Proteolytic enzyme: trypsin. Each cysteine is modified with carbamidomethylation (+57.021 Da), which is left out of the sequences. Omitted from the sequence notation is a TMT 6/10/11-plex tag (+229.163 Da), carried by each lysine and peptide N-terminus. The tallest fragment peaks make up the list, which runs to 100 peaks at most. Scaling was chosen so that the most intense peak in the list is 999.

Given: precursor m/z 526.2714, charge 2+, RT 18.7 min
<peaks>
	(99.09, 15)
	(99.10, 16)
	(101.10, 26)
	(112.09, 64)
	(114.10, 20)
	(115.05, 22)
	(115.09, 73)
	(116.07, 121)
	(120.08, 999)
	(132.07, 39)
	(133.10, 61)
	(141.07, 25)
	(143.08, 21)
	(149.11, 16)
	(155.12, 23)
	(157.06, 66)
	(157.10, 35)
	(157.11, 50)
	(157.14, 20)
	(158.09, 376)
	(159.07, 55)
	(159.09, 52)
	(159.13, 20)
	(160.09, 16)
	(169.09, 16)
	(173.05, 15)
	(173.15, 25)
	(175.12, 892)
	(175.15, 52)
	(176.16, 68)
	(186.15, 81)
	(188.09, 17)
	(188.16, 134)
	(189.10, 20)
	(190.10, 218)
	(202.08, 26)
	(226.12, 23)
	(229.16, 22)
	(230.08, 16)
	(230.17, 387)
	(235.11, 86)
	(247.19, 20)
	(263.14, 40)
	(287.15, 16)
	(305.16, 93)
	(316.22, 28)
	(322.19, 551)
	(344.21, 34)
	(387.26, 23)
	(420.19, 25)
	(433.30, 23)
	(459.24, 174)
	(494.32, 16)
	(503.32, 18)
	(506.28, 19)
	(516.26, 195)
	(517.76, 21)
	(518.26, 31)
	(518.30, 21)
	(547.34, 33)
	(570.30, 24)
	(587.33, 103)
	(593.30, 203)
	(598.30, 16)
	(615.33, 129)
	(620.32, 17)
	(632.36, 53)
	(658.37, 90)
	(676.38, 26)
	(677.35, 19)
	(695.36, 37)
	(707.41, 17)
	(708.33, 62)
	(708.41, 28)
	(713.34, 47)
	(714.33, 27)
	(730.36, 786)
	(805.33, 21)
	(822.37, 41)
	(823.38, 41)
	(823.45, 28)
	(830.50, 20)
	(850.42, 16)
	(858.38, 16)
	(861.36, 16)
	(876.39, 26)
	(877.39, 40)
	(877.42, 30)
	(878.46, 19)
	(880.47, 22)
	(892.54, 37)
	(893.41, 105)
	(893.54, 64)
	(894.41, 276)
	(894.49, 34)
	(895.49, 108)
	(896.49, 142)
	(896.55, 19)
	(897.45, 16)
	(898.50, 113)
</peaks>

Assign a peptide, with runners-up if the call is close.
NDGVDFR
Conf.: 0.90

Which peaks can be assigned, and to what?
112.09 immonium R-17 | 120.08 immonium F | 157.10 int GV | 157.11 y1-18 | 158.09 y1-17 | 173.05 int DG | 175.12 y1 | 230.17 intact tag | 305.16 y2-17 | 316.22 a1 | 322.19 y2 | 344.21 b1 | 420.19 y3-17 | 459.24 b2 | 516.26 b3 | 517.76 precursor-17(2+) | 587.33 a4 | 593.30 y5 | 598.30 b4-17 | 615.33 b4 | 708.33 y6 | 730.36 b5 | 877.42 b6

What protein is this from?
Acetohydroxy-acid reductoisomerase (HaLaN_16531, A0A699ZA77, Haematococcus lacustris), residues 164 to 170; number of other genes with the same peptide: 1.